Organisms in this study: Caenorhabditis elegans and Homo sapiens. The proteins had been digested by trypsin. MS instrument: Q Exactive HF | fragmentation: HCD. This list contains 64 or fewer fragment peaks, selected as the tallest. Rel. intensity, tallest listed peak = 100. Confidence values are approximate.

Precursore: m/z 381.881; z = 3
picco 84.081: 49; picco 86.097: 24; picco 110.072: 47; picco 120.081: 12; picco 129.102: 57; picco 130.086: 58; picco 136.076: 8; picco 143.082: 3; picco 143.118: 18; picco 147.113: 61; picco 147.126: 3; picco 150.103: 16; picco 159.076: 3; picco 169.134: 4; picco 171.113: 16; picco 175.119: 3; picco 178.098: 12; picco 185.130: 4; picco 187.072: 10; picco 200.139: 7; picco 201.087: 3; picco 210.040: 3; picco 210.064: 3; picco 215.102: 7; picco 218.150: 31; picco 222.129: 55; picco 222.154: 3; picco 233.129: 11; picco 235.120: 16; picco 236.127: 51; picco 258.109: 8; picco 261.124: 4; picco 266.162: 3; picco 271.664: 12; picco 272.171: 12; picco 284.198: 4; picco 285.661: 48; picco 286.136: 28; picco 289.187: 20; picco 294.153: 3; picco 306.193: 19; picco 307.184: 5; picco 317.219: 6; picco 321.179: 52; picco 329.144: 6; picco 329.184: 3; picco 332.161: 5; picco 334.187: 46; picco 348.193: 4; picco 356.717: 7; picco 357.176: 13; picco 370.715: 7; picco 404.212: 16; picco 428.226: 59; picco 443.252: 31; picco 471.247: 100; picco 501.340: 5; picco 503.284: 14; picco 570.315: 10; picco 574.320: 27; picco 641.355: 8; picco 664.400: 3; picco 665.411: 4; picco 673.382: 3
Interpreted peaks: no assignments
Putative peptide: none found